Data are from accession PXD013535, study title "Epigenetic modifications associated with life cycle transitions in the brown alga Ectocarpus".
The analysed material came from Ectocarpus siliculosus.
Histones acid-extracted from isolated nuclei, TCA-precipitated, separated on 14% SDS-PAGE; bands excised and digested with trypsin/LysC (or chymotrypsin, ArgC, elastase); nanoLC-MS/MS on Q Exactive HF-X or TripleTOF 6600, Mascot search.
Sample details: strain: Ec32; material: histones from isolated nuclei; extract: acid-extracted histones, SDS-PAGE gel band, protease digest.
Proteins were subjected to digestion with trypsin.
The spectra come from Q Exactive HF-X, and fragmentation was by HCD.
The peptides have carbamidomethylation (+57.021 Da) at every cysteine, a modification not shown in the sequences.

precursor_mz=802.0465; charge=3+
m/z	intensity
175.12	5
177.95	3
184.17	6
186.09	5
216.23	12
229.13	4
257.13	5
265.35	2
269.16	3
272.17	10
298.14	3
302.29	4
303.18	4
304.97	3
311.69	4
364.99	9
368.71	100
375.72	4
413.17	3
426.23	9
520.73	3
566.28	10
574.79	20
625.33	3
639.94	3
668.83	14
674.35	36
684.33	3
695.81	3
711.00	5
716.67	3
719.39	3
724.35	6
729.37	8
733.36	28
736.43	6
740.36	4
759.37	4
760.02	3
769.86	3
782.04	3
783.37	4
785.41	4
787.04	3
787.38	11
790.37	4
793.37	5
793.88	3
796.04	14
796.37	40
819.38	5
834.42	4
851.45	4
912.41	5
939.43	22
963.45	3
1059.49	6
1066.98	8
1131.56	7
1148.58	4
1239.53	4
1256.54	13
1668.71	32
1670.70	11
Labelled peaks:
| m/z | ion |
|---|---|
| 175.12 | y1 |
| 186.09 | b3 |
| 229.13 | a4 |
| 257.13 | b4 |
| 272.17 | y2 |
| 298.14 | int(PAE) |
| 303.18 | y5-17^2 |
| 311.69 | y5^2 |
| 368.71 | y7^2 |
| 413.17 | int(PAED) |
| 426.23 | y8^2 |
| 566.28 | y11-17^2 |
| 574.79 | y11^2 |
| 625.33 | y12^2 |
| 668.83 | y13^2 |
| 719.39 | y7-17 |
| 724.35 | y14-18^2 |
| 733.36 | y14^2 |
| 736.43 | y7 |
| 796.04 | prec-18^3 |
| 796.37 | prec-17^3 |
| 819.38 | y16^2 |
| 834.42 | y8-17 |
| 851.45 | y8 |
| 912.41 | y18^2 |
| 939.43 | b11 |
| 1066.98 | b23^2 |
| 1131.56 | y11-17 |
| 1148.58 | y11 |
| 1239.53 | b14-17 |
| 1256.54 | b14 |
| 1668.71 | b18 |
Candidates: {"AGGAPGR(me)GEGDESTPAEDGGPPRPR": "firm, 99%"}
Mods: methylation on R7 | Formula: C97H154N34O38 | Explained intensity: 69% | Bonds covered: 13 of 24